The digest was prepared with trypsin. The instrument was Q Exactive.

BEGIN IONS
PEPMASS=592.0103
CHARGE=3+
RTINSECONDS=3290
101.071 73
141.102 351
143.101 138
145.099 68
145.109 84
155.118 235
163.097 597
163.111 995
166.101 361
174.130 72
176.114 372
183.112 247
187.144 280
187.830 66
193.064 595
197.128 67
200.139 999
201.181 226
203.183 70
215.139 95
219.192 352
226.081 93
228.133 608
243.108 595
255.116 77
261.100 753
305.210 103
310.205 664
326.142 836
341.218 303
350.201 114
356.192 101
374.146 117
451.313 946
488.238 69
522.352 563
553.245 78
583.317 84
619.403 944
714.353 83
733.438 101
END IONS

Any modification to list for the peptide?
Yes. On the peptide: an iTRAQ 8-plex tag on K13.

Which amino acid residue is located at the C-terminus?
Lysine, written K.

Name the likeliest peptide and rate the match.
1. NLINQMLTINPAK[iTRAQ8plex] - very strong

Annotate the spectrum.
451.31 (y1), 522.35 (y2), 619.40 (y3), 310.21 (y3++), 733.44 (y4), 228.13 (b2), 341.22 (b3), 583.32 (b5), 714.35 (b6), 200.14 (a2), 356.19 (int(INQ)), 374.15 (int(NQM)), 101.07 (imm Q), 305.21 (tag ion)